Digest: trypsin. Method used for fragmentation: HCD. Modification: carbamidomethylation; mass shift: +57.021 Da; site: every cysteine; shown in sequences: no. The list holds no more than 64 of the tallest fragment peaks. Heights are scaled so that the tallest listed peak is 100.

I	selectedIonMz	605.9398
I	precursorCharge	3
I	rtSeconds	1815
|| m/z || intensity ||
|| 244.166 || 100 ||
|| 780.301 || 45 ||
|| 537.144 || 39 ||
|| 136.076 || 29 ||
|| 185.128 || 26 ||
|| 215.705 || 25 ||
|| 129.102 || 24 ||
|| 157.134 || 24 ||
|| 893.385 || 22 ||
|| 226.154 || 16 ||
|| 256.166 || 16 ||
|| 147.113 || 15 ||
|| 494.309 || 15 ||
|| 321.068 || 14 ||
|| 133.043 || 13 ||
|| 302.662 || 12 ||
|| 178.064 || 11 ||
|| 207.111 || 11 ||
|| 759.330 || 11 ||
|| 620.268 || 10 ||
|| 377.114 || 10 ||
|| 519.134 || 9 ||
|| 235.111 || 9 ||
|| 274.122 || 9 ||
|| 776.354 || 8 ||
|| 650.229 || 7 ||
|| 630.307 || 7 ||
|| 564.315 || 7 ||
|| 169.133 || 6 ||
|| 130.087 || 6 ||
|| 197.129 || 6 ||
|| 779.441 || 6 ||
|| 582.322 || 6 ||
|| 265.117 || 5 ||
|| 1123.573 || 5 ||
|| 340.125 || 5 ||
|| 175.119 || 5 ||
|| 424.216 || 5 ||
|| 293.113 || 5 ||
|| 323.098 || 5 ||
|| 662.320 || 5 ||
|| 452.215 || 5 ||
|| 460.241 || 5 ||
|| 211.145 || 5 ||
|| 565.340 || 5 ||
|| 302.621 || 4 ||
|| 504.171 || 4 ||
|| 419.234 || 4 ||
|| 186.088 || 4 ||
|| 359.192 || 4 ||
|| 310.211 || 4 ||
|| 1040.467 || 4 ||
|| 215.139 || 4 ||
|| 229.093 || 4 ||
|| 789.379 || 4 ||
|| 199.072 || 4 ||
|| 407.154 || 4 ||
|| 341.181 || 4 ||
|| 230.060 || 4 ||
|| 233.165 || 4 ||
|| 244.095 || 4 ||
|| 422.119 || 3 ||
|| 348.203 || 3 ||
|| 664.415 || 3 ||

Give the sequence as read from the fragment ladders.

Precursor m/z 605.9398 at 3+ works out to 1814.798 Da neutral mass.

Here is the y series, read from the C-terminus and starting from water plus a proton (19.018):
y1 147.113: +128.095 = K
y2 244.166: +97.053 = P
y3 359.192: +115.026 = D
y4 460.241: +101.049 = T
y5 620.268: +160.027 = C(+57.02)
y6 780.301: +160.033 = C(+57.02)
y7 893.385: +113.084 = L/I
Step from the final y ion to the whole peptide (MH+): 922.42 = residues left unassigned

b ladder, read from the N-terminal end, beginning with a proton (1.007):
b2 185.128: +184.121 = a mass that would fit A + L/I
b3 256.166: +71.038 = A
b ion 662.320: +406.154 = residues left unassigned
b ion 776.354: +114.034 = N

b 776.354 plus y 893.385 differs from the neutral mass plus two protons by 147.07 = F

What the steps support is [184.121]A[406.154]NFLCCTDPK; they leave the rest open. Mass does not tell L from I, so L stands for either.

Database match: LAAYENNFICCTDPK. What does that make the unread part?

184.121 Da is LA, whose residues add up to 184.121.
406.154 Da is YEN, whose residues add up to 406.149.
Whole peptide: calculated 1814.797 Da, measured 1814.798.

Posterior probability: 0.99
Annotation:
ion	m/z
y1-H2O	129.102
y1-NH3	130.087
imm C(cam)	133.043
imm Y	136.076
y1	147.113
a2	157.134
b2	185.128
y2-H2O	226.154
internal NN	229.093
internal EN	244.095
y2	244.166
b3	256.166
internal YE-CO	265.117
internal IC	274.122
internal YE	293.113
internal CC	321.068
y3-H2O	341.181
y3	359.192
internal CTD	377.114
internal YEN	407.154
internal CCT	422.119
y4	460.241
internal CCTD	537.144
y5	620.268
b6	662.320
b7-NH3	759.330
b7	776.354
y6	780.301
y7	893.385
Further peaks fit a co-eluting peptide: QGSPVLITNEDVAPHLK [z=3] - b2 186.088, y4 494.309, b6 582.322, y6 664.415, y7 779.441, y10 1123.573